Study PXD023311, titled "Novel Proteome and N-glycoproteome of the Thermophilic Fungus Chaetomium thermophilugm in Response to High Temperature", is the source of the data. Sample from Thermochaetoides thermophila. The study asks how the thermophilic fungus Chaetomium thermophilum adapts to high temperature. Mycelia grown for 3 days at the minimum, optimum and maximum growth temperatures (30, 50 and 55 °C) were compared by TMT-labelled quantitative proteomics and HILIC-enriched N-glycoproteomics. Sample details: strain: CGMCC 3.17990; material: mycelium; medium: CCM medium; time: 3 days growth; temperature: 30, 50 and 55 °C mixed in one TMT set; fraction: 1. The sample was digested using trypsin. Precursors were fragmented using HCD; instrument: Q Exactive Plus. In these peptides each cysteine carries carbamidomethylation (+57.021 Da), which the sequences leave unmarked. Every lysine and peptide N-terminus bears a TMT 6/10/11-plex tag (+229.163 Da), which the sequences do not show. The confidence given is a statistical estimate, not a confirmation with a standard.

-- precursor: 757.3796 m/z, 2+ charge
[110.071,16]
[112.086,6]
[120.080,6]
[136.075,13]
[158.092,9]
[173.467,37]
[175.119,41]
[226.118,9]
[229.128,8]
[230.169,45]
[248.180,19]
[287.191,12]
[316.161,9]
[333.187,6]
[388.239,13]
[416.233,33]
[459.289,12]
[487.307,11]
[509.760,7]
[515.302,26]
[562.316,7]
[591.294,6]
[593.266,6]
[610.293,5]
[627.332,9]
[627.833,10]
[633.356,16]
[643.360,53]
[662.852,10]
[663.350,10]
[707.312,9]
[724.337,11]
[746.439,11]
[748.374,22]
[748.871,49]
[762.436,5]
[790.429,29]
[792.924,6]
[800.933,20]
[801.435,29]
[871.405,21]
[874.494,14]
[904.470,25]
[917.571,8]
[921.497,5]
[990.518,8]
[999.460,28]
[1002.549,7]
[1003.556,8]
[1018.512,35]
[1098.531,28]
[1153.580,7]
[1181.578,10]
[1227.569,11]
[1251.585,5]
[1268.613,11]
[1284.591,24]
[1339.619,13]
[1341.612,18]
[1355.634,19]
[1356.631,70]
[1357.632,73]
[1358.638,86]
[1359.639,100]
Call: GEVQFNNYSAR (confident)
Modifications: only the fixed ones | Molecular formula: C63[13C]4H101N18[15N]O21 | Theoretical neutral mass: 1512.7524 Da | Error: -5.1 ppm | Intensity explained: 48% | Bonds covered: 10 of 10 | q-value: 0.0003 | Protein's organism: Chaetomium thermophilum | Neutral mass: 1512.745 Da
Peak assignments:
643.360 b4
748.871 precursor-NH3++
230.169 tag ion
175.119 y1
1018.512 b7
416.233 b2
790.429 b5
1098.531 y9
999.460 y8
515.302 b3
904.470 b6
748.374 precursor-H2O++
871.405 y7
136.075 imm Y
388.239 a2
287.191 b1
1268.613 b9
724.337 y6
1227.569 y10
487.307 a3
1181.578 b8
707.312 y6-NH3
158.092 y1-NH3
316.161 y3-NH3
990.518 a7
229.128 y2-NH3
1153.580 a8
120.080 imm F
112.086 imm R-NH3
333.187 y3
593.266 y5-NH3
610.293 y5
762.436 a5
1251.585 b9-NH3